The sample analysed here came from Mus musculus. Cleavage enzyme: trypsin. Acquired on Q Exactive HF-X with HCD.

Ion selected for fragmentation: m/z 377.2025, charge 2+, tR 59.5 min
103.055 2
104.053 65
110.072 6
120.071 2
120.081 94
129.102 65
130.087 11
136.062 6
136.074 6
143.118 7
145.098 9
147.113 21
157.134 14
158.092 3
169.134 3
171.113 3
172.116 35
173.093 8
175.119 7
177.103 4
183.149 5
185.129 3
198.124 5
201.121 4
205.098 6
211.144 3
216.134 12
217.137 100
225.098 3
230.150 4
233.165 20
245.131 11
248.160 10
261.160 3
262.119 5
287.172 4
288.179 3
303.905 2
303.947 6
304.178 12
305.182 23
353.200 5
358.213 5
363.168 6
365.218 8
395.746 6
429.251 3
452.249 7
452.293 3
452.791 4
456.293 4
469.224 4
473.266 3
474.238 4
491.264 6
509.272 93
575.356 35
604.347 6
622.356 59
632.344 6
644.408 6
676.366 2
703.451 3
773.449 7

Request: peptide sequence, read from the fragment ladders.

The precursor appears at m/z 377.2025 with charge 2+; its neutral mass is 752.390 Da.

y ladder, starting at 19.018 for water plus a proton, read from the C-terminus:
y1 147.113: +128.095 = K
y2 248.160: +101.047 = T
y3 305.182: +57.022 = G
y4 452.249: +147.067 = F
y5 509.272: +57.023 = G
y6 622.356: +113.084 = L/I
Intact peptide (MH+) less the final y ion: 131.04 = M

MLGFGTK matches; calculated mass 752.389 Da. Caveat: nothing in these steps tells L from I.

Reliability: very high
Fragment ions:
147.113 y1
248.160 y2
305.182 y3
452.249 y4
509.272 y5
622.356 y6
245.131 b2
129.102 y1-H2O
130.087 y1-NH3
230.150 y2-H2O
287.172 y3-H2O
491.264 y5-H2O
604.347 y6-H2O
217.137 a2
143.118 LG-CO internal
171.113 LG internal
177.103 GF-CO internal
205.098 GF internal
262.119 GFG internal
363.168 GFGT internal
104.053 immonium M
120.081 immonium F